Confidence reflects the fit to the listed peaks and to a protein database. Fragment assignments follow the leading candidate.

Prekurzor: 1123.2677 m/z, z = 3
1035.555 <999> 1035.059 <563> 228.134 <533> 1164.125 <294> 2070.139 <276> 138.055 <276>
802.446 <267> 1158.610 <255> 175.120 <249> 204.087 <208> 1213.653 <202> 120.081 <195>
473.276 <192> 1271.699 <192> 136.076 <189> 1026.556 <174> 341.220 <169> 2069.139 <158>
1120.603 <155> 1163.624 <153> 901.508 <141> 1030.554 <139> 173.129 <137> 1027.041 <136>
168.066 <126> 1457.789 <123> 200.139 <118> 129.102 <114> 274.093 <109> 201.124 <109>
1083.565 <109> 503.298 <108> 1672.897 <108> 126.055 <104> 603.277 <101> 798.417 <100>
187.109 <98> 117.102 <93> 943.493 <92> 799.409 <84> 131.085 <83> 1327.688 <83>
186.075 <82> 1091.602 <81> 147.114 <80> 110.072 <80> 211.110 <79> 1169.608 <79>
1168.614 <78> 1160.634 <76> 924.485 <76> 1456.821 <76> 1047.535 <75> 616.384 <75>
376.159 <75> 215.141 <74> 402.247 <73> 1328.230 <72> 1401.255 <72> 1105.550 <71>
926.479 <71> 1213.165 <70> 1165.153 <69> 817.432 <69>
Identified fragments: 175.120 -> y1, 402.247 -> y3, 503.298 -> y4, 616.384 -> y5, 802.446 -> y7, 901.508 -> y8, 1030.554 -> y9, 1158.610 -> y10, 1271.699 -> y11, 1456.821 -> y12, 2069.139 -> y18, 1035.059 -> y18++, 1091.602 -> y19++, 1163.624 -> y21++, 1213.165 -> y22++, 228.134 -> b2, 341.220 -> b3, 943.493 -> b8, 1026.556 -> y18-NH3++, 211.110 -> b2-NH3, 926.479 -> b8-NH3, 1168.614 -> b11-H2O, 1160.634 -> b21-H2O++, 200.139 -> a2, 187.109 -> int VS, 215.141 -> int IT, 1035.555 -> y18++ iso1, 1164.125 -> y21++ iso1, 1169.608 -> b11-H2O iso1, 2070.139 -> y18 iso1
Candidate peptides: {"VQLNLM(ox)DLVSGIPATQSQK(cam)IQEVGEITNLR": "90%"}
Error: -0.1 ppm | Backbone bonds with an ion: 16 of 29 | Protein: Laminin subunit beta-3 (LAMB3, Q13751) | Residues: 189-218 | Neutral mass: 3366.781 Da

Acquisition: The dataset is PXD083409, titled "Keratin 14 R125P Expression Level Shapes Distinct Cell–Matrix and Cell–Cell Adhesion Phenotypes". The sample was sourced from Homo sapiens. Experimental condition: material: integrin adhesion complexes from keratinocytes; time: 72 h culture; extract: DTBP-crosslinked integrin adhesion complex isolation, in-gel trypsin digestion. Digest: trypsin. MS instrument: Q Exactive HF.